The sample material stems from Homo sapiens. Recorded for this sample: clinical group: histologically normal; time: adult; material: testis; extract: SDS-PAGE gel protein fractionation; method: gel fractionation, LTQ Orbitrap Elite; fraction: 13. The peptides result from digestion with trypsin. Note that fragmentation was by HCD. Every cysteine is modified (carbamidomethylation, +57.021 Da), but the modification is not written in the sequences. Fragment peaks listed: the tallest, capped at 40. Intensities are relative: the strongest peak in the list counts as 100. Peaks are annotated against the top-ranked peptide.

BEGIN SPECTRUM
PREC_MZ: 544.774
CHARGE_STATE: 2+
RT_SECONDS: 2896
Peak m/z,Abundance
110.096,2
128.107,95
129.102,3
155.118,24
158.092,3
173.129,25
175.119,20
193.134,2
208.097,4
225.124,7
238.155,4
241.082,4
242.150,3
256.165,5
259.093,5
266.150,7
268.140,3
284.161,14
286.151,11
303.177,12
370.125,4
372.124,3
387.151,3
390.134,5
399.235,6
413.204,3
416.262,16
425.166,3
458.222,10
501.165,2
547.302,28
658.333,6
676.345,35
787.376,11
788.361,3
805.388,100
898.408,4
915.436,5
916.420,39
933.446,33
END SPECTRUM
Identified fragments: y1 +R at 175.119 | y2 +Q at 303.177 | y3 +L at 416.262 | y4 +M at 547.302 | y5 +E at 676.345 | y6 +E at 805.388 | y7 +Q at 933.446 | b2 +(+42.01)-LQ at 284.161 | b3 +E at 413.204 | y1-NH3 at 158.092 | y2-NH3 at 286.151 | y3-NH3 at 399.235 | y5-H2O at 658.333 | y6-H2O at 787.376 | y6-NH3 at 788.361 | y7-H2O at 915.436 | y7-NH3 at 916.420 | y7-H2O²⁺ at 458.222 | b2-H2O at 266.150 | a1 at 128.107 | a2 at 256.165 | internal EE-H2O at 241.082 | internal LQ at 242.150 | internal EE at 259.093 | internal EEM-H2O at 372.124 | internal QEE at 387.151 | internal EEM at 390.134
Sequences that fit:
* (+42.01)-LQEEMLQR (99%)
PTMs: acetylation on the N-terminus
Matched intensity: 85%
Protein: Vimentin (VIM, P08670)
Protein positions: 189-196
Residues the ladder does not order: none